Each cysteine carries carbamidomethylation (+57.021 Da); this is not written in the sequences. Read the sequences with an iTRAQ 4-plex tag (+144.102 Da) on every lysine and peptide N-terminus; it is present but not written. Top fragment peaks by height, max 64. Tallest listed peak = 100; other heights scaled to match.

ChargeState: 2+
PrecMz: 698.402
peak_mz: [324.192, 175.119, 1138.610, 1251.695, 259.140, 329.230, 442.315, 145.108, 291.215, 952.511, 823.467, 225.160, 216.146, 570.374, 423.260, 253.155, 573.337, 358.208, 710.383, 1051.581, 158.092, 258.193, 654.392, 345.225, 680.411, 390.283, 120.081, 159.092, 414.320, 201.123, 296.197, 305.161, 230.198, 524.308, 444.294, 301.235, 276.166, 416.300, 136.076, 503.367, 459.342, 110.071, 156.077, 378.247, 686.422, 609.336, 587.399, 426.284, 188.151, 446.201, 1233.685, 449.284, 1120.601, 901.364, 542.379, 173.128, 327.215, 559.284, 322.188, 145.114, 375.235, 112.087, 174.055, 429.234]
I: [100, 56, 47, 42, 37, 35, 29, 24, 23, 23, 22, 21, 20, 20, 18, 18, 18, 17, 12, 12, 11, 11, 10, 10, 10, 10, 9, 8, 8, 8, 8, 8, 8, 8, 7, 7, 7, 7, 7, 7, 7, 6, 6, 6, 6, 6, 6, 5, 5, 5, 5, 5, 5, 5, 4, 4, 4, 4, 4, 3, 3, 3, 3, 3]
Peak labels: imm R-NH3 (112.09), imm F (120.08), intact tag (145.11), y1-NH3 (158.09), y1 (175.12), a1 (230.20), b1 (258.19), y2-NH3 (305.16), y2 (322.19), b2-H2O (327.22), b2 (345.23), a3 (416.30), b3-H2O (426.28), int(SVEL) (429.23), b3 (444.29), b4 (573.34), y5 (609.34), b5 (686.42), y6 (710.38), y7 (823.47), y8 (952.51), y9 (1051.58), y10-H2O (1120.60), y10 (1138.61)
Interpretation: LSVELTSSLFR
Posterior probability: 99%
Modifications: only the fixed ones
Molecular formula: C60[13C]3H106N15[15N]O19
Calculated mass: 1394.7891 Da
Intensity explained: 37%
Backbone bonds with an ion: 8 of 10
From protein: Catenin beta-1 (Ctnnb1, Q02248)
Organism: Mus musculus
Precursor neutral mass: 1394.789 Da
Stretches of unproven order: S7-L9

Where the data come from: The sample was taken from Mus musculus. Recorded for this sample: material: sperm; itraq mix: Cmtm4 knockout and wild type. Digestion protease: trypsin. What were the spectra measured on? Q Exactive.